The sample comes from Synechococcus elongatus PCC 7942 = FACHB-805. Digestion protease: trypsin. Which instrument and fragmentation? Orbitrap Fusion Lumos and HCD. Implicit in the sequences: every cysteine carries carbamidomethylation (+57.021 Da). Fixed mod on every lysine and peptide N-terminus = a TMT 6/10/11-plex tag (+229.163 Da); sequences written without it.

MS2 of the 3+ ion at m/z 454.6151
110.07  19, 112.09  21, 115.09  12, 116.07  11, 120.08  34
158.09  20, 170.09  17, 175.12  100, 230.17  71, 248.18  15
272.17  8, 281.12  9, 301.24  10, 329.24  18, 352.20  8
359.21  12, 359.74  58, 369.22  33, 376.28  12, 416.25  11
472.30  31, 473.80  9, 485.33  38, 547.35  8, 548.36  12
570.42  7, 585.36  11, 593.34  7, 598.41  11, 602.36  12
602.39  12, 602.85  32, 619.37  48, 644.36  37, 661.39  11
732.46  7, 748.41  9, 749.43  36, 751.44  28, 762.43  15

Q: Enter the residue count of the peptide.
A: The peptide has 7 residues.

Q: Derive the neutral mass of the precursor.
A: Subtract 1.00728 from the m/z and multiply the result by 3: 1360.823 Da.

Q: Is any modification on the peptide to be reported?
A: Negative.

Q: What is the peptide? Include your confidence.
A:
1. WLDVSKR (prob. 95%)

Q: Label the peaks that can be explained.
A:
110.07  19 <unknown>, 112.09  21 <imm(R-NH3)>, 115.09  12 <unknown>, 116.07  11 <unknown>, 120.08  34 <unknown>
158.09  20 <y1-NH3>, 170.09  17 <unknown>, 175.12  100 <y1>, 230.17  71 <tag ion>, 248.18  15 <unknown>
272.17  8 <unknown>, 281.12  9 <unknown>, 301.24  10 <unknown>, 329.24  18 <unknown>, 352.20  8 <unknown>
359.21  12 <unknown>, 359.74  58 <y4++>, 369.22  33 <unknown>, 376.28  12 <unknown>, 416.25  11 <b1>
472.30  31 <unknown>, 473.80  9 <y6++>, 485.33  38 <unknown>, 547.35  8 <unknown>, 548.36  12 <unknown>
570.42  7 <unknown>, 585.36  11 <b6-H2O++>, 593.34  7 <unknown>, 598.41  11 <unknown>, 602.36  12 <unknown>
602.39  12 <unknown>, 602.85  32 <unknown>, 619.37  48 <unknown>, 644.36  37 <b3>, 661.39  11 <unknown>
732.46  7 <unknown>, 748.41  9 <unknown>, 749.43  36 <unknown>, 751.44  28 <unknown>, 762.43  15 <unknown>

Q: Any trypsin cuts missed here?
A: After K6; 1 in total.

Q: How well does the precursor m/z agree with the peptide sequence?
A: Computed m/z 454.6150, giving +0.2 ppm error.

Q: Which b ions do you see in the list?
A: b1 and b3.